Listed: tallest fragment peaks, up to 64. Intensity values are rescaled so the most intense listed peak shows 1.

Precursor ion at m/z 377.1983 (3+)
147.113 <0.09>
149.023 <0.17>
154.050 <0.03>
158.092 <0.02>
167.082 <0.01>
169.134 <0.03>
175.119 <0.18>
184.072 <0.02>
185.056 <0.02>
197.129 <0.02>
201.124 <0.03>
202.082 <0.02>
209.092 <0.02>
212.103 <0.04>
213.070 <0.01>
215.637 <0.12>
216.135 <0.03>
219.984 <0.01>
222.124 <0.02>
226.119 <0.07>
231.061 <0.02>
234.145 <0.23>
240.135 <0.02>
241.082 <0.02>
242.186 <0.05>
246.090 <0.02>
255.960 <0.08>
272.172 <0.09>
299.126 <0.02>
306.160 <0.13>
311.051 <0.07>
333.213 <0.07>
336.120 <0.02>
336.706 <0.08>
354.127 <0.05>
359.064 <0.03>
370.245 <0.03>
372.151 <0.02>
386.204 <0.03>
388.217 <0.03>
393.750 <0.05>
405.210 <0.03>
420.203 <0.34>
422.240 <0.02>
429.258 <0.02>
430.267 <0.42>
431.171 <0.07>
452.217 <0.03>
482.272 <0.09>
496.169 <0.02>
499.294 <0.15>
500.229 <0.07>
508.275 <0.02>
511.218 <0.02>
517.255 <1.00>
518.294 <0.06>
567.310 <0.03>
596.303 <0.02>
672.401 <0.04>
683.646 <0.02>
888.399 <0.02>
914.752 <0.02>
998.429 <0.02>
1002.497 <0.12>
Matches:
- LKQENPNMR (good)
- NDDLNKPVSK (speculative)
Precursor mass error: +1.9 ppm
Backbone bonds with an ion: 6 of 8
Precursor neutral mass: 1128.573 Da
Residues the ladder does not order: L1-K2, E4-N5
Labelled peaks, assuming the first: 175.119 y1 | 306.160 y2 | 420.203 y3 | 517.255 y4 | 888.399 y7 | 242.186 b2 | 370.245 b3 | 158.092 y1-17 | 500.229 y4-17 | 596.303 b5-17 | 212.103 int NP | 246.090 int NM | 372.151 int QEN | 386.204 int KQE

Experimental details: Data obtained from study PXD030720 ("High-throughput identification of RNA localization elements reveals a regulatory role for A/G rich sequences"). Taxonomy: Mus musculus. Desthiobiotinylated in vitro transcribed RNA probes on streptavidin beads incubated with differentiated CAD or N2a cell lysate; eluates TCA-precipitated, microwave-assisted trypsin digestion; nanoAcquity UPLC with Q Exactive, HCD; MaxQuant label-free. The protease used was trypsin. The data come from Q Exactive HF. Peaks come from MaxQuant's processed lists, in which most multiply charged fragments are given as 1+.